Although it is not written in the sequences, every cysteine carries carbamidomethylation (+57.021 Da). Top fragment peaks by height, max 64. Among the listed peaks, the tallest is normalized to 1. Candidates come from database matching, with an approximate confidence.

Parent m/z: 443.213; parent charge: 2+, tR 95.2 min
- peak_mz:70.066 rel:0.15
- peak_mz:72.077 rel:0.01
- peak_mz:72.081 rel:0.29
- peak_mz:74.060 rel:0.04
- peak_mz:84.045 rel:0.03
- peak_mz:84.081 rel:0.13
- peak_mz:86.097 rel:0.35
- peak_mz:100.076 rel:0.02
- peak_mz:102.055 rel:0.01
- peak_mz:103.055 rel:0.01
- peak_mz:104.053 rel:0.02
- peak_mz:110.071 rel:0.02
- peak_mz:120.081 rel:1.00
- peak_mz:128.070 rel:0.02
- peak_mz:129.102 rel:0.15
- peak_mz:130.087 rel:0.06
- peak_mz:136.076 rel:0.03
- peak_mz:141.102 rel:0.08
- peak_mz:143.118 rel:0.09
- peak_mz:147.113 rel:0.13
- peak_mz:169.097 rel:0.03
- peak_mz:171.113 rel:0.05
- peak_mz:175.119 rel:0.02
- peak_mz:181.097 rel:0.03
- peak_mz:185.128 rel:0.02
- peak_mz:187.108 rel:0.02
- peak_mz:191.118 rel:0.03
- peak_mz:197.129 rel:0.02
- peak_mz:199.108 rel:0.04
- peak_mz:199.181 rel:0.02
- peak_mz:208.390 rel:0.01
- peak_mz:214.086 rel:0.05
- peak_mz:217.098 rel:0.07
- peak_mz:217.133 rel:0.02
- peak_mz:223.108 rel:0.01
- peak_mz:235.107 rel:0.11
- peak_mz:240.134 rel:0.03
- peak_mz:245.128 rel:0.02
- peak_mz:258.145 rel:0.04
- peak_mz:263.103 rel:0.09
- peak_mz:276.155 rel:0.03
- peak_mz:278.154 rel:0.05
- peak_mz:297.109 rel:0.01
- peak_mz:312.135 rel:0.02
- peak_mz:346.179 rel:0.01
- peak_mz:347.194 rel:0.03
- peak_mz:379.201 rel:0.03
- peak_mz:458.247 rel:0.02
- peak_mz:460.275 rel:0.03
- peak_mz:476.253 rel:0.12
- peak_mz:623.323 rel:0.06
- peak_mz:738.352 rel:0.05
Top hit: FDFPTMK (0.99)
Chemical formula: C42H60N8O11S; Intensity explained: 62%; Bonds covered: 6 of 6; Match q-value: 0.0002; Measured neutral mass: 884.411 Da
Annotated peaks: 147.11 (y1 +K), 278.15 (y2 +M), 379.20 (y3 +T), 476.25 (y4 +P), 623.32 (y5 +F), 738.35 (y6 +D), 263.10 (b2 +FD), 129.10 (y1-H2O), 130.09 (y1-NH3), 458.25 (y4-H2O), 235.11 (a2), 171.11 (internal PT-CO), 181.10 (internal PT-H2O), 199.11 (internal PT), 217.13 (internal FP-CO), 245.13 (internal FP), 346.18 (internal FPT), 70.07 (imm. P), 74.06 (imm. T), 84.08 (imm. K-NH3), 104.05 (imm. M), 120.08 (imm. F)

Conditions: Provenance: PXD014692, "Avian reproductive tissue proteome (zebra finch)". The sample was obtained from Taeniopygia guttata. Sample details: run type: fraction series; extract: RIPA buffer protein extract, SDS-PAGE in-gel tryptic digest. The digesting enzyme was trypsin. Peptides were fragmented with HCD and the spectra were recorded on Q Exactive.